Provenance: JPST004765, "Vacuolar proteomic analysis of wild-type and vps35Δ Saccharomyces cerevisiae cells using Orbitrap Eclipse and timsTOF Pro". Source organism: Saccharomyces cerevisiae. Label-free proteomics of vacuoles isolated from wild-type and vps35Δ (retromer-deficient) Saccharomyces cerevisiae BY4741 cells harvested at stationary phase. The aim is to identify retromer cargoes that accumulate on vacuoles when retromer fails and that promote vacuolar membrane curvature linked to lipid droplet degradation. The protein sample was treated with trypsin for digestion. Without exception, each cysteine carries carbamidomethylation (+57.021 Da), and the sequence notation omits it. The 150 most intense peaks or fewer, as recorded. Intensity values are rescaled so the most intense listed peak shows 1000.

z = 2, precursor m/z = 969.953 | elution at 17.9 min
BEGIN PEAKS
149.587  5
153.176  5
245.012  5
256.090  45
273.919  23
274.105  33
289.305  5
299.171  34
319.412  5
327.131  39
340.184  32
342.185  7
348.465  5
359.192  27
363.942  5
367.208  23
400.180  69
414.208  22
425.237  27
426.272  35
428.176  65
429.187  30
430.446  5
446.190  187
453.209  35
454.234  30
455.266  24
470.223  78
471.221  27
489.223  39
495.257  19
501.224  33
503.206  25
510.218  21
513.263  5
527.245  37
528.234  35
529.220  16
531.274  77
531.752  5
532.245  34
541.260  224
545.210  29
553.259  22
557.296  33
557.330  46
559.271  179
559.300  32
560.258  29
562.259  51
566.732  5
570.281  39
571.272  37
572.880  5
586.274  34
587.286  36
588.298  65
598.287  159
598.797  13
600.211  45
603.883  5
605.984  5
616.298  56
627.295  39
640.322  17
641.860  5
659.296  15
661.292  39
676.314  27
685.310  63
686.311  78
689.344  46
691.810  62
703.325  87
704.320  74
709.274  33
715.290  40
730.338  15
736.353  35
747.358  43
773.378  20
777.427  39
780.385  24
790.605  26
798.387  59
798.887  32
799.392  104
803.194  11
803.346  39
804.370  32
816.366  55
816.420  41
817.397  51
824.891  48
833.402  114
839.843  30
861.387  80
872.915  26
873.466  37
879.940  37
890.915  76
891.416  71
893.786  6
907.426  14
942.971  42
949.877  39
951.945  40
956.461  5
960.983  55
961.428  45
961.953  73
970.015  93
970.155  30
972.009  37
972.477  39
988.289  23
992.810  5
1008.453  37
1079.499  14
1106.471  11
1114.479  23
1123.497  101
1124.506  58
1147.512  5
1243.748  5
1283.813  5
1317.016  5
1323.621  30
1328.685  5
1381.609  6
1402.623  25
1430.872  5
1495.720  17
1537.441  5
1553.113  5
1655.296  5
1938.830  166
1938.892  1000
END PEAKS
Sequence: ASDATLGSIDFGDDENIAK, probability 0.99
PTMs: none
Explained intensity: 53%
Bonds covered: 11 of 18
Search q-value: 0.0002
Source protein: Metal resistance protein YCF1 (YCF1, P39109)
Protein positions: 907-925
Taxon: Saccharomyces cerevisiae
Observed mass: 1937.891 Da
Stretches of unproven order: A1-S2, A4-T5, D14-K19
Fragment matches: 256.090 = b3-H2O | 274.105 = b3 | 299.171 = internal NIA | 327.131 = b4-H2O | 359.192 = internal TLGS | 428.176 = b5-H2O | 446.190 = b5 | 531.274 = a6 | 541.260 = b6-H2O | 557.296 = y5-NH3 | 559.271 = b6 | 562.259 = y10²⁺ | 588.298 = a7 | 598.287 = b7-H2O | 616.298 = b7 | 685.310 = b8-H2O | 689.344 = y6 | 703.325 = b8 | 747.358 = y14²⁺ | 798.387 = b9-H2O | 804.370 = y7 | 816.420 = b9 | 824.891 = y16-NH3²⁺ | 833.402 = y16²⁺ | 861.387 = y8 | 890.915 = y17²⁺ | 891.416 = y17²⁺+i | 961.428 = prec-NH3²⁺ | 1008.453 = y9 | 1106.471 = y10-NH3 | 1123.497 = y10 | 1124.506 = y10+i | 1323.621 = y12 | 1938.892 = prec